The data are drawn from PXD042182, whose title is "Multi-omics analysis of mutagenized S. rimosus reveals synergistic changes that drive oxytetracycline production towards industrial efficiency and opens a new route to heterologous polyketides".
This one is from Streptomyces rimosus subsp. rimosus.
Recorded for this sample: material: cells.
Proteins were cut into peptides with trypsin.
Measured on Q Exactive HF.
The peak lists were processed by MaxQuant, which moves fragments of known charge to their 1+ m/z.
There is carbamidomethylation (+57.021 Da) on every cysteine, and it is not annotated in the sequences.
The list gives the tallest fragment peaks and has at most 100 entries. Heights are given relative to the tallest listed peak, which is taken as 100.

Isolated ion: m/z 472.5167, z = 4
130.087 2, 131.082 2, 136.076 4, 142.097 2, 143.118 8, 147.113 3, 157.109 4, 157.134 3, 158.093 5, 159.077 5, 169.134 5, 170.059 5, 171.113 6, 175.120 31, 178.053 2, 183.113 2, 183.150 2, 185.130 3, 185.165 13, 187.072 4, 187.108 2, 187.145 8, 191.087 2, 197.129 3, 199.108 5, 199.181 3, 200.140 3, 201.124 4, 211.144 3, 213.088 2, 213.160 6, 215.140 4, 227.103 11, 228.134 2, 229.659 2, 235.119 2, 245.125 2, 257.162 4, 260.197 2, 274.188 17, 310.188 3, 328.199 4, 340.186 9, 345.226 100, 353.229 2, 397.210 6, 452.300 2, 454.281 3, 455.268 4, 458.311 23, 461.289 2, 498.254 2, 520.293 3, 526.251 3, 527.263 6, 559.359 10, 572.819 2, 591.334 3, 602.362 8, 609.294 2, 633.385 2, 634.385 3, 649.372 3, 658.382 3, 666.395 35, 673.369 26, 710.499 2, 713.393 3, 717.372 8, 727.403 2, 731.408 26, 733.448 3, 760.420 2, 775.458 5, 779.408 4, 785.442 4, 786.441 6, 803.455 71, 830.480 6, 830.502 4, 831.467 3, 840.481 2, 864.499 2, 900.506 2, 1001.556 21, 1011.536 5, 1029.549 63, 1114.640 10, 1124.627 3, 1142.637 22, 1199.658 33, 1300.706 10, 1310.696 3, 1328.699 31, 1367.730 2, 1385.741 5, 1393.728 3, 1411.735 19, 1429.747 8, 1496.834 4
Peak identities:
| m/z | ion |
|---|---|
| 175.120 | y1 |
| 274.188 | y2 |
| 345.226 | y3 |
| 458.311 | y4 |
| 229.659 | y4++ |
| 559.359 | y5 |
| 353.229 | b3 |
| 452.300 | b4 |
| 666.395 | b6 |
| 803.455 | b7 |
| 900.506 | b8 |
| 1029.549 | b9 |
| 1142.637 | b10 |
| 1199.658 | b11 |
| 1328.699 | b12 |
| 1429.747 | b13 |
| 157.109 | y1-H2O |
| 158.093 | y1-NH3 |
| 257.162 | y2-NH3 |
| 328.199 | y3-NH3 |
| 649.372 | b6-NH3 |
| 785.442 | b7-H2O |
| 1011.536 | b9-H2O |
| 1124.627 | b10-H2O |
| 1310.696 | b12-H2O |
| 1411.735 | b13-H2O |
| 775.458 | a7 |
| 1001.556 | a9 |
| 1114.640 | a10 |
| 1300.706 | a12 |
| 143.118 | internal LG-CO |
| 157.134 | internal IA-CO |
| 159.077 | internal GE-CO |
| 169.134 | internal PV-CO |
| 171.113 | internal LG |
| 185.130 | internal IA |
| 187.072 | internal GE |
| 187.145 | internal TI-CO |
| 197.129 | internal PV |
| 199.108 | internal PE-CO |
| 215.140 | internal TI |
| 227.103 | internal PE |
| 235.119 | internal HP |
| 340.186 | internal PEL |
| 397.210 | internal PELG |
| 526.251 | internal PELGE |
Candidates, best first:
1. RPVVVDHPELGETIAVR (99%)
Elemental formula: C83H139N25O25
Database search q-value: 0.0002
Taxon: Streptomyces rimosus
Observed mass: 1886.038 Da
Stretches of unproven order: R1-V3, V5-D6